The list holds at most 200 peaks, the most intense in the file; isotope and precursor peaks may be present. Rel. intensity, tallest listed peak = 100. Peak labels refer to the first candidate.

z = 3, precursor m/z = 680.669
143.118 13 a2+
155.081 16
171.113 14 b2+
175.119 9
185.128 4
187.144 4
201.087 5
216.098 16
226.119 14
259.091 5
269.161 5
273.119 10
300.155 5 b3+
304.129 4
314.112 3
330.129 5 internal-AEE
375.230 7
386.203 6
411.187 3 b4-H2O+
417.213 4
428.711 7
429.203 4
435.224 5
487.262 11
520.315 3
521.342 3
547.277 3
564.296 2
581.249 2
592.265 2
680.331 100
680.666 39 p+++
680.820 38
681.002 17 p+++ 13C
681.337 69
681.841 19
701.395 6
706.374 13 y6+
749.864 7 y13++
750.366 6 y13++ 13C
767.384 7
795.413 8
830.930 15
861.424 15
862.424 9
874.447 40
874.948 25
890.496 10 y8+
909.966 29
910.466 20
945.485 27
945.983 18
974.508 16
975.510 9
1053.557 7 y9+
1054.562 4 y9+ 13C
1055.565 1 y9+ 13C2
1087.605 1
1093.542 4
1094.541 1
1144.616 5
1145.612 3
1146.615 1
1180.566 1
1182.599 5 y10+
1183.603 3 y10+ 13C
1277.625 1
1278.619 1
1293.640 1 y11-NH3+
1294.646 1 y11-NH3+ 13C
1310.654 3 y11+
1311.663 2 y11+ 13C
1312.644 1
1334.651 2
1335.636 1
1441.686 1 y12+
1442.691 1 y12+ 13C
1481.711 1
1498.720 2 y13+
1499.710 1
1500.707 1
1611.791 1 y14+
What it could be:
* VAEELGMQEYAITNDKTK [99%]
Molecular formula: C87H142N22O32S
Matched intensity: 20%
Bonds covered: 10 of 17
Observed mass: 2038.985 Da

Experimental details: Species of origin: Mus musculus. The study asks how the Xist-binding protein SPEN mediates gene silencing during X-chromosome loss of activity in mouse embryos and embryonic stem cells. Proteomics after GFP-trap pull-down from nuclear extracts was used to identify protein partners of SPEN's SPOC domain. Experimental condition: material: nuclear extract; extract: GFP-trap immunoprecipitate. The digestion used trypsin. Instrument = Q Exactive HF-X; fragmentation = HCD.